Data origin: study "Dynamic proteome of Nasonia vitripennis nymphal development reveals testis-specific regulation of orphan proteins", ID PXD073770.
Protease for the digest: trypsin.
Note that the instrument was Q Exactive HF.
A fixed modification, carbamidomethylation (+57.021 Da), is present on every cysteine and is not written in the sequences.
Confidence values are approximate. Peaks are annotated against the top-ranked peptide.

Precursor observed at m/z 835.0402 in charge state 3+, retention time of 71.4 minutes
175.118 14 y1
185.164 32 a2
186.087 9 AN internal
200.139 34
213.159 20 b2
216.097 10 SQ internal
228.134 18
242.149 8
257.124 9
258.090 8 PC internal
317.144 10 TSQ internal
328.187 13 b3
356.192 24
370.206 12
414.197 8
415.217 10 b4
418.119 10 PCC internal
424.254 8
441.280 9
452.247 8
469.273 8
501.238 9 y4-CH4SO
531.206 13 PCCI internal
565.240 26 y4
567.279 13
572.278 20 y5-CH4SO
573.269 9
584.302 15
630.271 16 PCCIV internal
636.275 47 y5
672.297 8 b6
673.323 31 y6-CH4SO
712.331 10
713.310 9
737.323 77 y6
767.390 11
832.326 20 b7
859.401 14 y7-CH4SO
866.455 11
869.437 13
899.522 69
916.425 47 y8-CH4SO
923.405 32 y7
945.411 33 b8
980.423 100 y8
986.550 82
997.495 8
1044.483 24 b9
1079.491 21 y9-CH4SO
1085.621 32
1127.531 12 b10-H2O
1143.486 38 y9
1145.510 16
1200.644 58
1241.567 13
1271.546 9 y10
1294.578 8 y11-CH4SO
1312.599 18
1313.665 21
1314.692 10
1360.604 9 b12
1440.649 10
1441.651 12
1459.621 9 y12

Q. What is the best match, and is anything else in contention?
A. LVDSPCCIVTSQYGWTANM[Oxidation]ER
Confidence: near certain, 99%
Likely also present: VAANLDVSPASDIIGVK/2 at m/z 834.96, with b3 242.149, b4 356.192, b5 469.273, b6 584.302, y9 899.522, y10 986.550, y11 1085.621, y12 1200.644